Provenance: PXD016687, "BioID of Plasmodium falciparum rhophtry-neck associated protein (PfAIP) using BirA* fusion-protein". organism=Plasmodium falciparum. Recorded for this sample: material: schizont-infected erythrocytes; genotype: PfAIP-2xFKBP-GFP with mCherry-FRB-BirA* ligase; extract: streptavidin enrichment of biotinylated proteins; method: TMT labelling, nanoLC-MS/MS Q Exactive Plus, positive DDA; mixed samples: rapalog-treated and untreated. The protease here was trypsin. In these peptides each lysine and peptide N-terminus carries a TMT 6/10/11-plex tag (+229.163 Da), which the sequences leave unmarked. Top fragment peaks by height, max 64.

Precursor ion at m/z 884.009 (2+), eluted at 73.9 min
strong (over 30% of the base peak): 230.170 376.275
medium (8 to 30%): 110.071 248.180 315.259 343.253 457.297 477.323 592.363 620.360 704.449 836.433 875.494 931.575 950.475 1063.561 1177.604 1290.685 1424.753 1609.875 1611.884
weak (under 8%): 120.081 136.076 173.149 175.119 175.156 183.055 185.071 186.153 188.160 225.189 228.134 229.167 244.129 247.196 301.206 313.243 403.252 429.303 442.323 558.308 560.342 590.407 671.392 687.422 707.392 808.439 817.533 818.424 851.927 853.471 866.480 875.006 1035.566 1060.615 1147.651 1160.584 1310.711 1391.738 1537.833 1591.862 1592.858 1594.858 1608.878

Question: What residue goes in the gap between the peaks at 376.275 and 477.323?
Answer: Gap: 101.048 | Match: threonine (T) | Residue mass: 101.048

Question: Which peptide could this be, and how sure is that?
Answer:
  INYSENINITK	firm, 99%

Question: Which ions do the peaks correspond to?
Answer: 136.076 Y immonium | 228.134 internal NI | 230.170 whole tag | 315.259 a1 | 343.253 b1 | 376.275 y1 | 429.303 a2 | 457.297 b2 | 477.323 y2 | 590.407 y3 | 592.363 a3 | 620.360 b3 | 687.422 y4-NH3 | 704.449 y4 | 707.392 b4 | 808.439 a5 | 817.533 y5 | 818.424 b5-H2O | 836.433 b5 | 875.006 precursor-H2O++ | 875.494 precursor-NH3++ | 931.575 y6 | 950.475 b6 | 1035.566 a7 | 1060.615 y7 | 1063.561 b7 | 1147.651 y8 | 1160.584 b8-NH3 | 1177.604 b8 | 1290.685 b9 | 1310.711 y9 | 1391.738 b10 | 1424.753 y10

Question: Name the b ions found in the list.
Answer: b1, b2, b3, b4, b5, b6, b7, b8, b9 and b10.

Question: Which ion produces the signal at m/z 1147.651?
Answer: What appears at m/z 1147.651 is y8, namely the last 8 residues (SENINITK), charge 1+.

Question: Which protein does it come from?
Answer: Phosphoinositide phosphatase SAC1 (PF3D7_1354200, Q8IDF9), residues 36 to 46.